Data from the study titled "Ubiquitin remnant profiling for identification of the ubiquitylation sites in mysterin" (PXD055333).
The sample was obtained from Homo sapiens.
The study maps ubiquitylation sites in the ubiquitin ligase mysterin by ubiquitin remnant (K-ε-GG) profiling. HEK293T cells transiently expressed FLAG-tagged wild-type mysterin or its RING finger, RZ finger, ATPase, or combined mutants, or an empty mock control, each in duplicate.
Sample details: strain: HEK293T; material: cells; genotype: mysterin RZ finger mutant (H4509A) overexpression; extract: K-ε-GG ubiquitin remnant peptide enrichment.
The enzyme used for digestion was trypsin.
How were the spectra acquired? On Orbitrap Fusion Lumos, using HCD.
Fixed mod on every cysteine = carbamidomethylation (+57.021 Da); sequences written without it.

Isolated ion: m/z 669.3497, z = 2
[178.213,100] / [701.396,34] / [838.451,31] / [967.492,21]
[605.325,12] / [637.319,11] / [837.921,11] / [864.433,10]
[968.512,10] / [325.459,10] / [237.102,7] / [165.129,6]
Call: GAK[GG]EHGAVAVER
Confidence: good
Modifications: a diglycine remnant of ubiquitin on K3; Elemental formula: C55H92N20O19; Share of listed intensity explained: 41%; Source protein: NSFL1 cofactor p47 (NSFL1C, Q9UNZ2); Precursor neutral mass: 1336.685 Da
Assigned peaks: 605.325 -> y10^2, 701.396 -> y7, 838.451 -> y8, 864.433 -> b8, 967.492 -> y9